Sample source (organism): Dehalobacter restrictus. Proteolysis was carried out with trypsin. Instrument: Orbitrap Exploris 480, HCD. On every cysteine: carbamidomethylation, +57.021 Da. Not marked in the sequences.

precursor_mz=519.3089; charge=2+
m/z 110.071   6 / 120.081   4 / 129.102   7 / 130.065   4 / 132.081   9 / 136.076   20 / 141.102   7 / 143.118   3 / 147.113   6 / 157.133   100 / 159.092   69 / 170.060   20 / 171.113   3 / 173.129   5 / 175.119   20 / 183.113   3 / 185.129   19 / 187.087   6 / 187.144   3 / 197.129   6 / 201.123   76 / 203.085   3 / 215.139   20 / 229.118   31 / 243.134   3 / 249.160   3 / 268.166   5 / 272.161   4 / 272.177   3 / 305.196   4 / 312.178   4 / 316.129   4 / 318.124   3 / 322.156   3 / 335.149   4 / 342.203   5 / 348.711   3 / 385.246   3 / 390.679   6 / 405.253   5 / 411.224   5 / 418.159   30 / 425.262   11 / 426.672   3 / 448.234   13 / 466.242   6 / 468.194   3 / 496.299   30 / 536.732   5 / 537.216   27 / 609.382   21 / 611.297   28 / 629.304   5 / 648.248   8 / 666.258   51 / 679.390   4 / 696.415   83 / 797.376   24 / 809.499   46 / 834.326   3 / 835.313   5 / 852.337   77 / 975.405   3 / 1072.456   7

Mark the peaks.
175.12  y1
312.18  y2
425.26  y3
496.30  y4
609.38  y5
305.20  y5++
696.42  y6
348.71  y6++
809.50  y7
405.25  y7++
229.12  b2
342.20  b3
679.39  y6-NH3
411.22  b4-H2O
201.12  a2
272.16  internal SLA
385.25  internal ISLA
110.07  imm. H

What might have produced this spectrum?
DIISLAIHR (99%)

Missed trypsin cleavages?
None present.

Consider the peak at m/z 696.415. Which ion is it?
You are looking at y6 at m/z 696.415, which corresponds to the last 6 residues (SLAIHR), charge 1+.

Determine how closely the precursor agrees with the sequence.
+0.3 ppm, based on a calculated m/z of 519.3087.